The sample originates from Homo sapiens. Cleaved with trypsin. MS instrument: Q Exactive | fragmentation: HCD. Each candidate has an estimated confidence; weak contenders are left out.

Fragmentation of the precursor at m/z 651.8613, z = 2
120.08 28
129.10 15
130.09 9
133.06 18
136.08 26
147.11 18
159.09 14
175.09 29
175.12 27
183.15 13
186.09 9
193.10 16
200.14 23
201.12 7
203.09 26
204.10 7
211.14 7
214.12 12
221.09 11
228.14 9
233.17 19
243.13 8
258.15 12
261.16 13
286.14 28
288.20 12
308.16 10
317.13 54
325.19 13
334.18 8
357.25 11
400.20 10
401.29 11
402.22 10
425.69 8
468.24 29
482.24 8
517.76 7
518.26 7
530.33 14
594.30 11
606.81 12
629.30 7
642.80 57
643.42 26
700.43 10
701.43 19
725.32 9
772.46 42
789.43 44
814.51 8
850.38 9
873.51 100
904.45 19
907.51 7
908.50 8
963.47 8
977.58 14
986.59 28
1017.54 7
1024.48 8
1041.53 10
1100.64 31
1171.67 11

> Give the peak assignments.
175.12 is y1 +R, 288.20 is y2 +I, 401.29 is y3 +L, 530.33 is y4 +E, 643.42 is y5 +L, 772.46 is y6 +E, 873.51 is y7 +T, 986.59 is y8 +L, 1100.64 is y9 +N, 1171.67 is y10 +A, 203.09 is b2 +MA, 317.13 is b3 +N, 175.09 is a2

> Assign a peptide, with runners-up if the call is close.
MANLTELELIR, probability 99%